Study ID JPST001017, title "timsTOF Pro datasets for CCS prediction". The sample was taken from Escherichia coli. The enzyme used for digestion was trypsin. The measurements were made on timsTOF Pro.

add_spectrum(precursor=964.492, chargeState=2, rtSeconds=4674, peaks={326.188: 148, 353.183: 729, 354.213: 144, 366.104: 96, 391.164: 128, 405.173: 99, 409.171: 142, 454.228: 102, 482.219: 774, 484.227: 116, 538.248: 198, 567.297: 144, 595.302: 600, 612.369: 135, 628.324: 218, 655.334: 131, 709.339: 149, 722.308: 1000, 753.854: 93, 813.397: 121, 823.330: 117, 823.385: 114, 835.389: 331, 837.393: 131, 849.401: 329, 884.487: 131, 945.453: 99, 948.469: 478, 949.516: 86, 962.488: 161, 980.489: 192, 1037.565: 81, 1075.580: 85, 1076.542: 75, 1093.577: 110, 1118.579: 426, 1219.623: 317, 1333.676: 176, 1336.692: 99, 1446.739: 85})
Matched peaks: y(3)+ +DM[Oxidation]K 409.171, y(7)+ 722.308, y(8)+ +I 835.389, y(9)+ +L 948.469, y(11)+ +GI 1118.579, y(12)+ +T 1219.623, y(13)+ +N 1333.676, y(14)+ +I 1446.739, b(3)+ +[Gln->pyro-Glu]-QIQ 353.183, b(4)+ +E 482.219, b(5)+ +I 595.302, b(6)+ +N 709.339, b(9)+ +TGI 980.489, b(10)+ +L 1093.577, y(3)-H2O+ 391.164, b(8)-H2O+ 849.401, b(9)-H2O+ 962.488, b(10)-H2O+ 1075.580, b(10)-NH3+ 1076.542, a(4)+ 454.228
Best candidate: [Gln->pyro-Glu]-QIQEINTGILIANGADM[Oxidation]K [99%]
Formula: C82H138N22O29S
Theoretical neutral mass: 1926.9721 Da
Share of listed intensity explained: 72%
Cleavages seen: 9 of 17
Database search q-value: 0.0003
Protein's organism: Escherichia coli
Observed mass: 1926.969 Da